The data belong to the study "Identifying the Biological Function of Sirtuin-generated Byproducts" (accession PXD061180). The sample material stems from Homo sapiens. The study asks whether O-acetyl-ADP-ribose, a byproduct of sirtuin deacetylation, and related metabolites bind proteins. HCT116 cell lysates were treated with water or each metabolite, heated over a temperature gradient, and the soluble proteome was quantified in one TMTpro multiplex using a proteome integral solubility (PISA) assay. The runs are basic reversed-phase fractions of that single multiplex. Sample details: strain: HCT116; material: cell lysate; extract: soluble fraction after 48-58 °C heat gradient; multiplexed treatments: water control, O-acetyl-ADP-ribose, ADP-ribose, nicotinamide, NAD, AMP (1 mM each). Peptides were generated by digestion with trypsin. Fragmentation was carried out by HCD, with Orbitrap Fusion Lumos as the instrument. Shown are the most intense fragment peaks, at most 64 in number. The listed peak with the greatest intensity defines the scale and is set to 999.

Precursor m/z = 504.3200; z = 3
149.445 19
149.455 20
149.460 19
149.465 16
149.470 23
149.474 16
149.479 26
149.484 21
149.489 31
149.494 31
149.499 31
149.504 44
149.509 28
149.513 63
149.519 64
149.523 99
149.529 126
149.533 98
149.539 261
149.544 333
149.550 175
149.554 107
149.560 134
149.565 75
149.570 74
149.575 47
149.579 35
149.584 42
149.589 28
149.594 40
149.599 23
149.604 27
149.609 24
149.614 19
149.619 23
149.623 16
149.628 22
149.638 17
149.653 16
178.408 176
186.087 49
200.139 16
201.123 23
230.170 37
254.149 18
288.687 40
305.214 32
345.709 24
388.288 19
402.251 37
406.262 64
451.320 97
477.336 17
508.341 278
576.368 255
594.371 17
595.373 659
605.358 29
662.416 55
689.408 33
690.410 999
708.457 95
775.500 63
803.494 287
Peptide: (tmtpro)-TVANLLSGK(tmtpro), probability 99%
PTMs: a TMTpro tag on the N-terminus and a TMTpro tag on K9 | Molecular formula: C55[13C]14H121N13[15N]4O19 | Share of listed intensity explained: 52% | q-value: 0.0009 | Order taken from the database: V2-A3
Fragment ions:
ion	m/z
b4	690.410
y3	595.373
b5	803.494
y2	508.341
b3	576.368
y1	451.320
y4	708.457
b1	406.262
a5	775.500
a4	662.416
internal AN	186.087
whole tag	305.214
internal LS	201.123
a2	477.336